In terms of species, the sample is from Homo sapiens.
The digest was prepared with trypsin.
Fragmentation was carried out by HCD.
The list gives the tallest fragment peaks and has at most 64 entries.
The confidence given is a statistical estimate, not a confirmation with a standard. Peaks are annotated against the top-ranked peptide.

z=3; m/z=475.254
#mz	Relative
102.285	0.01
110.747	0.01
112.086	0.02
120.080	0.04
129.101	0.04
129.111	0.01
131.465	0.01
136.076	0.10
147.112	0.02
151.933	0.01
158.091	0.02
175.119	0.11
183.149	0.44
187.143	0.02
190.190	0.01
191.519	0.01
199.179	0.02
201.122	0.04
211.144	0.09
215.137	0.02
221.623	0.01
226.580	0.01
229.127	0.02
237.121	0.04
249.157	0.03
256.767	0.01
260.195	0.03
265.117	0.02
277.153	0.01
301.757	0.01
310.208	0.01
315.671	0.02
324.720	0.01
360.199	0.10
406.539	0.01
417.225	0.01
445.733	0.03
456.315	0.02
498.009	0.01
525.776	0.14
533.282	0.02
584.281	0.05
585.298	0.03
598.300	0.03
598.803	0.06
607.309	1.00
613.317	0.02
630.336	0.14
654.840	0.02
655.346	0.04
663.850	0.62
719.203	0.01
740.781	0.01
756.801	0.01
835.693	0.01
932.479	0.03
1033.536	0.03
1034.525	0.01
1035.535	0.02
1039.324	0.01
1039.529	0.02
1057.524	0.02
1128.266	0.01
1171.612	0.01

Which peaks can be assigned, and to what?
112.086: immonium R-NH3, 120.080: immonium F, 136.076: immonium Y, 158.091: y1-NH3, 175.119: y1, 183.149: a2, 211.144: b2, 237.121: internal YT-CO, 249.157: internal IY-CO, 265.117: internal YT, 277.153: internal IY, 315.671: y5 2+, 417.225: internal YRP, 525.776: y8 2+, 533.282: y4, 584.281: internal YTYR, 598.300: y9-H2O 2+, 607.309: y9 2+, 630.336: y5, 654.840: y10-H2O 2+, 663.850: y10 2+, 932.479: y7-NH3

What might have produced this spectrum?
{"PIYTYRPPFNR": "99%"}

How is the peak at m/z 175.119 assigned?
Ion y1 is the peak at m/z 175.119: the last residue (R), charge 1+.

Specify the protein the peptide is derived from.
3 beta-hydroxysteroid dehydrogenase/Delta 5-->4-isomerase type 1 (HSD3B1, P14060), residues 307 to 317.

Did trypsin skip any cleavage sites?
The peptide contains none.